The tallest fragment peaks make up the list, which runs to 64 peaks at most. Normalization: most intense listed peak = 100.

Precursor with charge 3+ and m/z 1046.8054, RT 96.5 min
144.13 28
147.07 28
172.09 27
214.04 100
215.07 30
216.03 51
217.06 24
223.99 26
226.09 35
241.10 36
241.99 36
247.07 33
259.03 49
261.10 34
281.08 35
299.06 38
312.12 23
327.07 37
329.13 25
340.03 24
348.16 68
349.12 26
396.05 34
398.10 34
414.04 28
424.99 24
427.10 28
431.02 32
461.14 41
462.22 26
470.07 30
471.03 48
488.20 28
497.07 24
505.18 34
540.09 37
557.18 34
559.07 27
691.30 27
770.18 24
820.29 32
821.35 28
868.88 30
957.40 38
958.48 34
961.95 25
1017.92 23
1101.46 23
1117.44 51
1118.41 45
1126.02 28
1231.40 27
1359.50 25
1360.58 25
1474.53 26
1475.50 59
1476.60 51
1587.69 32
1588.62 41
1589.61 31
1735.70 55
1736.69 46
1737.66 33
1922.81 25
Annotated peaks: 147.07 y1 | 261.10 y2 | 348.16 y3 | 461.14 y4 | 691.30 y6 | 820.29 y7 | 957.40 y8 | 1117.44 y9 | 559.07 y9^2+ | 1359.50 y11 | 1474.53 y12 | 1587.69 y13 | 1017.92 y17^2+ | 172.09 b1 | 259.03 b2 | 431.02 b4 | 488.20 b5 | 241.99 b2-NH3 | 299.06 b3-NH3 | 414.04 b4-NH3 | 470.07 b5-H2O | 144.13 a1 | 1118.41 y9 iso1 | 1360.58 y11 iso1
Candidate sequences:
  (+57.02)-NSGDGC(+57.02)LESQLSVFLDEIC(+57.02)HETELSNK - 0.85
Monoisotopic mass: 3137.3918 Da
Precursor mass error: +0.8 ppm
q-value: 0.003
Neutral mass: 3137.394 Da

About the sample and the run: The protein sample was treated with trypsin for digestion. Fragmentation | HCD. Low-resolution MS/MS; allow 0.5 m/z on fragment masses.